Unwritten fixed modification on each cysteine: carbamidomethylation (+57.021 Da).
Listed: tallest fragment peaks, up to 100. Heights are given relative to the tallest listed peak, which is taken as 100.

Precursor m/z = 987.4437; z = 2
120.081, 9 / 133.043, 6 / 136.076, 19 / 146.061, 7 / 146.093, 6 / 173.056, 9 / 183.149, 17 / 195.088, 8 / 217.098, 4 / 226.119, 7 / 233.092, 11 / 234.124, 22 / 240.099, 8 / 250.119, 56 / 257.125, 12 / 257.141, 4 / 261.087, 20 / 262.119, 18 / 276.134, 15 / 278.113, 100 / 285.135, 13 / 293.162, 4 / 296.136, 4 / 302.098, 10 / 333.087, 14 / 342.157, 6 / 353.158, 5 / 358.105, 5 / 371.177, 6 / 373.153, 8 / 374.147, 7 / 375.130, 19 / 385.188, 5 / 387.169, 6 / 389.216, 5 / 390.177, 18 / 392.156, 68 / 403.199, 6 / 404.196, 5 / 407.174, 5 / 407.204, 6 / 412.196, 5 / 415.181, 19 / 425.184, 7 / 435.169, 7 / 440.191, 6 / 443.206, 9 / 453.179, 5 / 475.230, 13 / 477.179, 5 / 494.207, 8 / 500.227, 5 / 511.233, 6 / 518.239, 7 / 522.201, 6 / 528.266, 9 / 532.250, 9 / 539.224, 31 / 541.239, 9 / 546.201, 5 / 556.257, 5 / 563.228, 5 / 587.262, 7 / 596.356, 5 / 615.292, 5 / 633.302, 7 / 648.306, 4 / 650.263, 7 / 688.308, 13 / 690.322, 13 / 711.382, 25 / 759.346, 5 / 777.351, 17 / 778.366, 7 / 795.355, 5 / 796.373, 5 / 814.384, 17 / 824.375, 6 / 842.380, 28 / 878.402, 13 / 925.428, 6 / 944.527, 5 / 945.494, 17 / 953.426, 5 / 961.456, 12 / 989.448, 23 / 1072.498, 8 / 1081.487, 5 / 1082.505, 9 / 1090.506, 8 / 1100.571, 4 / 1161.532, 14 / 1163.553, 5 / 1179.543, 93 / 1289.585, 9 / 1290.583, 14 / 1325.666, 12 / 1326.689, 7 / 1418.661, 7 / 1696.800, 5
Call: NYNFQQPGFTSGTGHFTA
Conf.: 0.99
Next best: none in contention
Modified residues: none
Mass error: +1.2 ppm
Bond coverage: 11 of 17
Source protein: Golgi-associated plant pathogenesis-related protein 1 (GLIPR2, Q9H4G4)
Protein positions: 89-106
Peak identities: immonium F 120.081, immonium Y 136.076, int GH 195.088, int QP 226.119, int NF-CO 234.124, a2 250.119, int QQ 257.125, int HF-CO 257.141, b2-NH3 261.087, int NF 262.119, int FQ 276.134, b2 278.113, int HF 285.135, int TGH 296.136, int GHF 342.157, int GTGH 353.158, b3-H2O 374.147, b3-NH3 375.130, int NFQ 390.177, b3 392.156, int PGFT 403.199, int FQQ 404.196, int YNF 425.184, int TGHF 443.206, y4 475.230, a4 511.233, int NFQQ 518.239, b4-NH3 522.201, y5 532.250, b4 539.224, y6-H2O 615.292, y6 633.302, b5-NH3 650.263, y7 690.322, y8-H2O 759.346, y8 777.351, y9 878.402, y11 1082.505, y12-H2O 1161.532, y12 1179.543, y13-H2O 1289.585, y13-NH3 1290.583

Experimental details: Derived from Homo sapiens. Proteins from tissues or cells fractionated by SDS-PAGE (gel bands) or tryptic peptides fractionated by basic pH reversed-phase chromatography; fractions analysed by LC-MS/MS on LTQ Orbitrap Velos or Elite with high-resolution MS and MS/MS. Conditions of this sample: clinical group: histologically normal; time: adult; material: monocytes; extract: basic reversed-phase peptide fractionation; method: basic reversed-phase fractionation, LTQ Orbitrap Elite; fraction: 14. The fragmentation method was HCD.